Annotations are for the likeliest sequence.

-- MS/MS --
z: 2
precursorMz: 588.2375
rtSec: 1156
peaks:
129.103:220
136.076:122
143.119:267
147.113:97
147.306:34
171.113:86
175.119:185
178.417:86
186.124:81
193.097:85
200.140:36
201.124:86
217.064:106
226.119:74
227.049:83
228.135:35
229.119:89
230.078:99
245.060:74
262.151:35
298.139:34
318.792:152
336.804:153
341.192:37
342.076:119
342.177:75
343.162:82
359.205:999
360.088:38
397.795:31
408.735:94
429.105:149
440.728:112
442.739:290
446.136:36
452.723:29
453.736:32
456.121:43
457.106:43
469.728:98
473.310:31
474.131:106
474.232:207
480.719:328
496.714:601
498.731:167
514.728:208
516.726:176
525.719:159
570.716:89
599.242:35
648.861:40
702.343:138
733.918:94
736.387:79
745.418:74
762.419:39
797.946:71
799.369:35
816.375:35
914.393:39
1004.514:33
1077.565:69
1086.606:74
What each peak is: 175.119 y_1+ +R; 262.151 y_2+ +S; 359.205 y_3+ +P; 474.232 y_4+ +D; 702.343 y_6+ +LD; 245.060 b_2+ +C[+39.9949]T; 360.088 b_3+ +D; 474.131 b_4+ +N; 341.192 y_3-H2O+; 342.177 y_3-NH3+; 343.162 y_6-NH3++; 799.369 y_7-NH3+; 914.393 y_8-NH3+; 227.049 b_2-H2O+; 342.076 b_3-H2O+; 456.121 b_4-H2O+; 457.106 b_4-NH3+; 217.064 a_2+; 446.136 a_4+
Candidates:
  C[+39.9949]TDNLDDPSR	0.75
Measured neutral mass: 1174.460 Da

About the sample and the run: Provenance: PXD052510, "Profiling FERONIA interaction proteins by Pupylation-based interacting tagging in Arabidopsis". This one is from Arabidopsis thaliana. The sample: strain: Col-0; extract: anti-FLAG immunoprecipitation of pupylated proteins. Enzyme: trypsin. Tandem mass spectra were obtained on Orbitrap Fusion Lumos by means of HCD fragmentation.